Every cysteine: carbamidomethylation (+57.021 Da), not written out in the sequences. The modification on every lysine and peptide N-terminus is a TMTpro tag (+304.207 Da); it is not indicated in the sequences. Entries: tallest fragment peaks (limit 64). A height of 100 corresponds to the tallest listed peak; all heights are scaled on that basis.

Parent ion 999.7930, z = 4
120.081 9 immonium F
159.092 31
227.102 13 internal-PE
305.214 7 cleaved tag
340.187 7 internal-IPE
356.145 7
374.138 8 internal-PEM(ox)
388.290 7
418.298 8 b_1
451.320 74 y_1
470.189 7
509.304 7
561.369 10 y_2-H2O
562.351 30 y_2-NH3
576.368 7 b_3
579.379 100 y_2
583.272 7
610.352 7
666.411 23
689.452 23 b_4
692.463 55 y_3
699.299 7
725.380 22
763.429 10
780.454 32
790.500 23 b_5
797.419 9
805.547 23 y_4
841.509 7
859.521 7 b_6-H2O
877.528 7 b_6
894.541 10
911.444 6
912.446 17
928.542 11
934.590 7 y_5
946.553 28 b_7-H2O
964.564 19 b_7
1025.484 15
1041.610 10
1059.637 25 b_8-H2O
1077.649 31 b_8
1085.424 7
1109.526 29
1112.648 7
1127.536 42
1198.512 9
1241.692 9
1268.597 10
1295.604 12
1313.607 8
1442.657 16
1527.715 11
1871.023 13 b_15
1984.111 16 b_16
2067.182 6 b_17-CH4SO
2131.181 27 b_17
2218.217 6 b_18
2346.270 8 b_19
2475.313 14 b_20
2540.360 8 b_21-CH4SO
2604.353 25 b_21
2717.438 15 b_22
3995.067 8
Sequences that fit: {"LTGLTSSIPEM(ox)ILGHLFSQEELSGNSELIQK": "99%"}
Formula: C164[13C]14H293N39[15N]4O57S
Calculated monoisotopic mass: 3995.1422 Da
Error: +0.2 ppm
Species: Rattus norvegicus
Precursor neutral mass: 3995.143 Da

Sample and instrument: Species sampled: Rattus norvegicus. Conditions of this sample: material: hippocampus; time: aged (70 weeks old at start); tmt mix: ethanol gavage and water gavage rats; fraction: 18. For digestion, trypsin was used. Run on Q Exactive HF.